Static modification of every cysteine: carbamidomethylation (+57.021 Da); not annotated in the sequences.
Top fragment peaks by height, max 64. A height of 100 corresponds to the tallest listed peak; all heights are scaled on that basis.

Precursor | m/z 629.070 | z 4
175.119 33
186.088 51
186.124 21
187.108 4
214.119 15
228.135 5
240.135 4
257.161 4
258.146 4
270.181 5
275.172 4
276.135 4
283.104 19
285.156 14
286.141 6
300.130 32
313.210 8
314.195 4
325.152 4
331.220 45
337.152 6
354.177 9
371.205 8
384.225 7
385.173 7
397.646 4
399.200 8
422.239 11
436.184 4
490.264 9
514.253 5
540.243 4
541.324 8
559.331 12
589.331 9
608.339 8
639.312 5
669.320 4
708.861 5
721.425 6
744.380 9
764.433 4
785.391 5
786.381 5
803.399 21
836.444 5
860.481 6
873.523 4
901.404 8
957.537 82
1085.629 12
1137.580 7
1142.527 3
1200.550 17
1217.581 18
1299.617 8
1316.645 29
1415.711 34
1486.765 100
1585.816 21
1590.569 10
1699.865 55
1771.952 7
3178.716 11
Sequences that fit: not identified
Measured neutral mass: 2512.251 Da

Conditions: The analysed material came from Schistosoma mansoni. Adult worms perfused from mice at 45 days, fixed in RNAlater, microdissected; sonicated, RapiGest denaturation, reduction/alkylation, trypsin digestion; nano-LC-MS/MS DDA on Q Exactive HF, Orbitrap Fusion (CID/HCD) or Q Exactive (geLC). Conditions of this sample: material: esophageal fragment; time: adult, 45 days after mouse infection. For digestion, trypsin was used.